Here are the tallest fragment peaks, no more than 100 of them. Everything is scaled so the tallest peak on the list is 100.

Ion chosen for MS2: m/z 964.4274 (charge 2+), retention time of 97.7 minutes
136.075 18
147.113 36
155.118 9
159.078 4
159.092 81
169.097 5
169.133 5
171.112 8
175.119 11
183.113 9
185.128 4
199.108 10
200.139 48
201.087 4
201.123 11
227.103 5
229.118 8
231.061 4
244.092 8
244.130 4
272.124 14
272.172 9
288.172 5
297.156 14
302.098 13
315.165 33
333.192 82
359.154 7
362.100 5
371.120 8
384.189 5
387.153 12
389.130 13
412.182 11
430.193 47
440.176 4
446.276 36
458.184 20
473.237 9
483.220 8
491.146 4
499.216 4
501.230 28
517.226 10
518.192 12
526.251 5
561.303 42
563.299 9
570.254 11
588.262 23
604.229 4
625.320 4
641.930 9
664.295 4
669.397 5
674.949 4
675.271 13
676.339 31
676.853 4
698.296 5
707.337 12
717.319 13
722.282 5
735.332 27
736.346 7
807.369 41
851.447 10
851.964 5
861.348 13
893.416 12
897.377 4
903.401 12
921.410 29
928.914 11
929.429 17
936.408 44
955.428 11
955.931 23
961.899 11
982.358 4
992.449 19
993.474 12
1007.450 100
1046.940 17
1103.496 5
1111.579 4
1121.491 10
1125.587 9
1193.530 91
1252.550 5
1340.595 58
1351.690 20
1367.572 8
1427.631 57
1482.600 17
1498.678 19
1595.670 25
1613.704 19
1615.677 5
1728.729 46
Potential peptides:
- AKDDASFWAEMDDLWK | 99%
Modified residues: none
Chemical formula: C87H122N20O28S
Backbone bonds with an ion: 14 of 15
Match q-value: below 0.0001
Annotation: 147.113 [y1], 159.078 [AS internal], 159.092 [immonium W], 183.113 [b2-NH3], 200.139 [b2], 201.087 [AE internal], 201.123 [DL-CO internal], 229.118 [DL internal], 231.061 [DD internal], 244.130 [KD internal], 297.156 [b3-H2O], 302.098 [DDA internal], 315.165 [b3], 333.192 [y2], 359.154 [KDD internal], 362.100 [MDD internal], 389.130 [DDAS internal], 412.182 [b4-H2O], 430.193 [b4], 446.276 [y3], 473.237 [a5], 483.220 [b5-H2O], 491.146 [EMDD internal], 501.230 [b5], 561.303 [y4], 570.254 [b6-H2O], 588.262 [b6], 675.271 [b12-H2O^2], 707.337 [a7], 717.319 [b7-H2O], 735.332 [b7], 807.369 [y6], 893.416 [a8], 903.401 [b8-H2O], 921.410 [b8], 928.914 [y15^2], 936.408 [y7], 955.428 [parent-H2O^2], 955.931 [parent-H2O^2 13C], 992.449 [b9], 1007.450 [y8], 1121.491 [b10], 1193.530 [y9], 1340.595 [y10], 1427.631 [y11], 1498.678 [y12], 1595.670 [b14], 1613.704 [y13], 1728.729 [y14]

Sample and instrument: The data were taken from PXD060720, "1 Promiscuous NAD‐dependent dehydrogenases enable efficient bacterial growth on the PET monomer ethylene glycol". The sample is from Paracoccus denitrificans SD1. Digestion was done with trypsin. Fragmentation was carried out by HCD, with Orbitrap Exploris 480 as the instrument.